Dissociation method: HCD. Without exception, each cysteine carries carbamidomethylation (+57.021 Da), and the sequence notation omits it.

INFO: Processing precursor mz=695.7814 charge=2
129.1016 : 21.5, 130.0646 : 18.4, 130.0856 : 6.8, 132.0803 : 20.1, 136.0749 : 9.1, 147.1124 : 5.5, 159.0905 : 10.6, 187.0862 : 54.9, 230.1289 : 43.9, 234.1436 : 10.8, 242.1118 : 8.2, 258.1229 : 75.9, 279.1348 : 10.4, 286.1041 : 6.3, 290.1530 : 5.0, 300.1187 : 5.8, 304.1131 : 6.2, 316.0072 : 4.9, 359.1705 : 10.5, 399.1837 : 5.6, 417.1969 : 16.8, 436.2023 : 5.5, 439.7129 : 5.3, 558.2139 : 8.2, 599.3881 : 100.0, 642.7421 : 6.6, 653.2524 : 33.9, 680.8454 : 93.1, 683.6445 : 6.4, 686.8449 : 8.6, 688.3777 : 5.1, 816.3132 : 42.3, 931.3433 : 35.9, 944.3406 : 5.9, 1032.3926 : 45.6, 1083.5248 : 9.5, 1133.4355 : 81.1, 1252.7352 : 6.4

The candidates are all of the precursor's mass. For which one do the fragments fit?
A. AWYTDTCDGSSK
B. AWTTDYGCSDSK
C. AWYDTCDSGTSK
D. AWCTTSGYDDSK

It's B: AWTTDYGCSDSK. Matched b and y ions by option: 5 for A, 10 for B, 4 for C and 4 for D.

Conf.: 99%
Peak assignments:
y1-H2O	129.1016
y1-NH3	130.0856
Imm-Y	136.0749
y1	147.1124
Imm-W	159.0905
a2	230.1289
y2	234.1436
b2	258.1229
b3	359.1705
y4	436.2023
y10-H2O(2+)	558.2139
y6	653.2524
y7	816.3132
y8	931.3433
y9	1032.3926
y10	1133.4355